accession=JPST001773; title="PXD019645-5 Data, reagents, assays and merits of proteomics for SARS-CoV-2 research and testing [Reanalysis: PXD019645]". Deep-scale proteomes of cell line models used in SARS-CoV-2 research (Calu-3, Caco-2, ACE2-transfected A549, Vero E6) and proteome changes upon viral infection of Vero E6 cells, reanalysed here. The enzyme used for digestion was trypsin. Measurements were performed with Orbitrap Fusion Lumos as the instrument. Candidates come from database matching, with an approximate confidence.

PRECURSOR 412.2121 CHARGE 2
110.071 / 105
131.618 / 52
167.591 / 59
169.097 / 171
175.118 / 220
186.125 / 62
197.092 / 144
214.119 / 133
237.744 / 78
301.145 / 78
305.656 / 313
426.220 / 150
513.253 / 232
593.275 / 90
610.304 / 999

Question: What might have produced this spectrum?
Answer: VNPSNHR, secure, 98%

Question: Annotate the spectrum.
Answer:
m/z 110.071: imm(H)
m/z 175.118: y1
m/z 186.125: a2
m/z 197.092: b2-NH3
m/z 214.119: b2
m/z 305.656: y5²⁺
m/z 426.220: y3
m/z 513.253: y4
m/z 593.275: y5-NH3
m/z 610.304: y5

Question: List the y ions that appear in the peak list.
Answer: y1, y3, y4 and y5.

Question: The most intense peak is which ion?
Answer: Ion: y5. m/z: 610.304. Corresponds to the last 5 residues (PSNHR), charge 1+.